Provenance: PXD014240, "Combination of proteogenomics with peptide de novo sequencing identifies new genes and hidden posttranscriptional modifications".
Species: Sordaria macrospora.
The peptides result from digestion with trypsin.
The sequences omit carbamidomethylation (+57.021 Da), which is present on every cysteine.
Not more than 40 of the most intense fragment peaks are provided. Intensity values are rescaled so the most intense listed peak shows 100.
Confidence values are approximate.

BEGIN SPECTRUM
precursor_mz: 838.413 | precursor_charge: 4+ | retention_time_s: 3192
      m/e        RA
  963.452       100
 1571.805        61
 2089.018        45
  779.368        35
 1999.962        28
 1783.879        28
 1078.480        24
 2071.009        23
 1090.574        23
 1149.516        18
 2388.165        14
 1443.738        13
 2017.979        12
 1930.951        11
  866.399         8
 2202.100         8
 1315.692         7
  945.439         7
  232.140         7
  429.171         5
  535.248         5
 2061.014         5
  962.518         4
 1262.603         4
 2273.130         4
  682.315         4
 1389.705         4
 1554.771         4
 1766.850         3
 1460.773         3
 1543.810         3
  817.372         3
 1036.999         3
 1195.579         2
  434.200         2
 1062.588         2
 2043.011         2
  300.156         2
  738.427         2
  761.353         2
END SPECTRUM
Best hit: TNGRPVLSHQPQQQPDFSAIADPSPFTSDGR
Conf.: confident, 99%
Chemical formula: C144H220N44O49
Monoisotopic mass: 3349.6076 Da
Explained intensity: 96%
Bonds covered: 19 of 30
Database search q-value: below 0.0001
From protein: CN hydrolase domain-containing protein (SMACR_04139, A0A8S8ZP07)
Residues: 277-307
Observed mass: 3349.623 Da
Residues whose order the peaks leave open: T1-L7, S8-H9, P11-Q12, P15-D16, S28-D29, G30-R31
Assigned peaks: 232.140 -> y2+ | 300.156 -> internal IAD | 434.200 -> y4+ | 535.248 -> y5+ | 682.315 -> y6+ | 738.427 -> b7+ | 761.353 -> y7-H2O+ | 779.368 -> y7+ | 866.399 -> y8+ | 945.439 -> y9-H2O+ | 962.518 -> b9+ | 963.452 -> y9+ | 1078.480 -> y10+ | 1090.574 -> b10+ | 1149.516 -> y11+ | 1262.603 -> y12+ | 1315.692 -> b12+ | 1443.738 -> b13+ | 1543.810 -> a14+ | 1554.771 -> b14-NH3+ | 1571.805 -> b14+ | 1766.850 -> b16-NH3+ | 1783.879 -> b16+ | 1930.951 -> b17+ | 1999.962 -> b18-H2O+ | 2017.979 -> b18+ | 2061.014 -> a19+ | 2071.009 -> b19-H2O+ | 2089.018 -> b19+ | 2202.100 -> b20+ | 2273.130 -> b21+ | 2388.165 -> b22+